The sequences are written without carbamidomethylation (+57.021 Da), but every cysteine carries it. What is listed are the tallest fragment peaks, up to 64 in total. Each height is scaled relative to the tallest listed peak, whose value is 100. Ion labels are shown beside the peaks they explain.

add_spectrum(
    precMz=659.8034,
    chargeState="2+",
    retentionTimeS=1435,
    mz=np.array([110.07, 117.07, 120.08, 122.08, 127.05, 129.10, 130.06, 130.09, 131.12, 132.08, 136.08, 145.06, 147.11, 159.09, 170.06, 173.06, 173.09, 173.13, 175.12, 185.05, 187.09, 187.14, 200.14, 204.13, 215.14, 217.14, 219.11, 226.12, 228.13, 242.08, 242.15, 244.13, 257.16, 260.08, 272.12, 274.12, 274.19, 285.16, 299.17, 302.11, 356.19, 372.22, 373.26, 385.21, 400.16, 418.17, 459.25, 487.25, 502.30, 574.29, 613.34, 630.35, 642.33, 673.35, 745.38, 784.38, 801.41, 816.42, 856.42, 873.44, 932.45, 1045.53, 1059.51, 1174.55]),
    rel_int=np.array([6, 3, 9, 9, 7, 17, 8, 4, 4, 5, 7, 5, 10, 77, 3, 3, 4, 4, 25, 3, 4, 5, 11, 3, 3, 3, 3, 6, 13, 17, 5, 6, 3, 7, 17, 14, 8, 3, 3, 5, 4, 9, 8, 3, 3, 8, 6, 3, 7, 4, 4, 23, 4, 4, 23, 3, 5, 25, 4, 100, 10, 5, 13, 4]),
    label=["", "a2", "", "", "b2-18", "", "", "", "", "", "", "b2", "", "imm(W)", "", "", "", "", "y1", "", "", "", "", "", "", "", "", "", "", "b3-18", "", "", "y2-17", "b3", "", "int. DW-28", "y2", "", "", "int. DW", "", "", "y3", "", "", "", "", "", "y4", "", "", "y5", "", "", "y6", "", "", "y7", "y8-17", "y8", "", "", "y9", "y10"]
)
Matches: {"GSDWGADQEVVR": "near certain, 99%"}
Precursor error: -2.0 ppm; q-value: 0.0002

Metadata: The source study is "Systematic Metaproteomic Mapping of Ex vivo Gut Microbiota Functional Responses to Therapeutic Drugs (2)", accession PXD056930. Enzyme used for proteolysis: trypsin. Acquired on Orbitrap Exploris 480 with HCD.